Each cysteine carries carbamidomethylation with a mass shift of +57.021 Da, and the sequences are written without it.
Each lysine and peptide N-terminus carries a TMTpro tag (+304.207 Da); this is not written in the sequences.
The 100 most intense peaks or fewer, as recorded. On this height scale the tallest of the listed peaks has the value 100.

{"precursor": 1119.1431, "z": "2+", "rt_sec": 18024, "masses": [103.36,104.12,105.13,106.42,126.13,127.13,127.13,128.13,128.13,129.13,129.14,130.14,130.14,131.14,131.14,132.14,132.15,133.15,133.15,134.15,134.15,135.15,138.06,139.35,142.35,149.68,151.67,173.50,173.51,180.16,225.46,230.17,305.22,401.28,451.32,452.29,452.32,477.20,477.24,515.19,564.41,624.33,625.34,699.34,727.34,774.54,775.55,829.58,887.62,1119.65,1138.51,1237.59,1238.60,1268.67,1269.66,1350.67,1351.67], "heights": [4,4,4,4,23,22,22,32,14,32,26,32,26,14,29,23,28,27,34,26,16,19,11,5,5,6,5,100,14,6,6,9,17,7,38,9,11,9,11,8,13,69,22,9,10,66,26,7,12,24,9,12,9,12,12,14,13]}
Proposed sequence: FGDPECQVILPLLK (99%)
Mods: only the fixed ones; Formula: C91[13C]14H171N19[15N]4O27S; Theoretical neutral mass: 2236.2787 Da; Precursor mass error: -3.1 ppm; Intensity explained: 73%; Bond coverage: 8 of 13; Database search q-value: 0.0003; Protein's organism: Mus musculus
Ion assignments: 451.32 = y1, 564.41 = y2, 774.54 = y4, 452.29 = b1, 624.33 = b3, 1138.51 = b7, 1237.59 = b8, 1350.67 = b9, 515.19 = int. PECQ, 727.34 = int. PECQVI, 305.22 = cleaved tag, 126.13 = tag reporter, 127.13 = tag reporter, 127.13 = tag reporter, 128.13 = tag reporter, 128.13 = tag reporter, 129.13 = tag reporter, 129.14 = tag reporter, 130.14 = tag reporter, 130.14 = tag reporter, 131.14 = tag reporter, 131.14 = tag reporter, 132.14 = tag reporter, 132.15 = tag reporter, 133.15 = tag reporter, 133.15 = tag reporter, 134.15 = tag reporter, 134.15 = tag reporter, 135.15 = tag reporter, 452.32 = y1 13C, 625.34 = b3 13C, 775.55 = y4 13C, 1238.60 = b8 13C, 1351.67 = b9 13C

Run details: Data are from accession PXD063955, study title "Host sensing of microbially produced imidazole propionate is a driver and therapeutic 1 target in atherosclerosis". Sample organism: Mus musculus. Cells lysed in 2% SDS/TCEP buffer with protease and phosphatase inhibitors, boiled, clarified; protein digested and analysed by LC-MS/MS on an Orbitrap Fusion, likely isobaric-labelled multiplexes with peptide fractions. The peptides come from proteins digested with trypsin. Instrument: Orbitrap Fusion; fragmentation: HCD.